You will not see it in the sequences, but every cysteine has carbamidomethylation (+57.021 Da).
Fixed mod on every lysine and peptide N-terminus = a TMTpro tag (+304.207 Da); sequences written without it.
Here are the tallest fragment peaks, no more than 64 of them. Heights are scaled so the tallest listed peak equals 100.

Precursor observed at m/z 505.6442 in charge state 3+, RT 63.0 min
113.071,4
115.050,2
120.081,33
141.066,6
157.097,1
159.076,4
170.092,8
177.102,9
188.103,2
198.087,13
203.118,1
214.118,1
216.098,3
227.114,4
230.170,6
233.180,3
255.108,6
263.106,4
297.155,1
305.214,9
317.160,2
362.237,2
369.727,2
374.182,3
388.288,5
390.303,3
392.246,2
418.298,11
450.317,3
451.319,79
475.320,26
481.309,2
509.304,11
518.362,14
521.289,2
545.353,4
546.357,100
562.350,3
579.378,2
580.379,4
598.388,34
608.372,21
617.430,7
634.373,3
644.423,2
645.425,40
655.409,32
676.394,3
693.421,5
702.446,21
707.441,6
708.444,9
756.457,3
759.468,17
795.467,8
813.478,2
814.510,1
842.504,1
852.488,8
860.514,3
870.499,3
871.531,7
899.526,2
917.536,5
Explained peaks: {"115.050": "int GG", "120.081": "imm F", "141.066": "int GT-H2O", "157.097": "int VG", "159.076": "int GT", "198.087": "int GGT-H2O", "214.118": "int VGG", "216.098": "int GGT", "305.214": "whole tag", "369.727": "y4-H2O++", "390.303": "a1", "418.298": "b1", "451.319": "y1", "475.320": "b2", "518.362": "a3", "546.357": "b3", "580.379": "y2-H2O", "598.388": "y2", "617.430": "a4", "645.425": "b4", "655.409": "y3", "702.446": "b5", "756.457": "y4", "759.468": "b6", "795.467": "y5-H2O", "813.478": "y5", "842.504": "b7-H2O", "852.488": "y6-H2O", "860.514": "b7", "870.499": "y6", "899.526": "b8-H2O", "917.536": "b8"}
Sequence: LGAVGGTGFK
Estimated confidence: 99%
Modifications: only the fixed ones
Chemical formula: C57[13C]14H117N13[15N]4O18
Calculated mass: 1513.9114 Da
Error: -0.4 ppm
Share of listed intensity explained: 78%
Backbone bonds with an ion: 9 of 9
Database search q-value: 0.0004
Order not fixed by the main ion series: none

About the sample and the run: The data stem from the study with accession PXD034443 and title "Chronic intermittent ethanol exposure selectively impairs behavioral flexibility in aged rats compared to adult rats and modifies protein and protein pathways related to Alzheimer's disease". Sample: Rattus norvegicus. Experimental condition: material: hippocampus; time: young adult (8 weeks old at start); tmt mix: ethanol gavage and water gavage rats; fraction: 18. Proteins were subjected to digestion with trypsin. Instrument of acquisition: Q Exactive HF.